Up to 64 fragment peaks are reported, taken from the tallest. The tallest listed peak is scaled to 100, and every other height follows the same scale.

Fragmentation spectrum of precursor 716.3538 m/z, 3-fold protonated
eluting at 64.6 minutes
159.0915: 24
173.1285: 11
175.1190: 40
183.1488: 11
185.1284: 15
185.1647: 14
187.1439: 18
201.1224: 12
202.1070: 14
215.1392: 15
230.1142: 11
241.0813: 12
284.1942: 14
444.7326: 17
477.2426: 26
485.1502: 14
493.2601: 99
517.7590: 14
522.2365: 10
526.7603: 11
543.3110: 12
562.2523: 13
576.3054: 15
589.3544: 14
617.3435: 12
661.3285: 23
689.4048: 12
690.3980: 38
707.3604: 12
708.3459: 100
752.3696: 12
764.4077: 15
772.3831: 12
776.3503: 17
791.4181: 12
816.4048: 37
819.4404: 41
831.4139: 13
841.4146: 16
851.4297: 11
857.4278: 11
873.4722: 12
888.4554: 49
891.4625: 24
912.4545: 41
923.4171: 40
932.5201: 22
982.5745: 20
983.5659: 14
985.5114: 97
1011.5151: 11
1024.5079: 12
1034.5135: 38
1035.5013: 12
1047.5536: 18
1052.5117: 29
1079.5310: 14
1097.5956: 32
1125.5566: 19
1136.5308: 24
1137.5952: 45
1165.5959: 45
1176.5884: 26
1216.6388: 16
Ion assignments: no ion series assigned
Best hit: no confident match
Precursor neutral mass: 2146.040 Da

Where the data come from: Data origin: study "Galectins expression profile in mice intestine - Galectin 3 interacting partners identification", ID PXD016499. The sample was prepared from Mus musculus. The proteins underwent trypsin digestion. Ion dissociation was performed by HCD.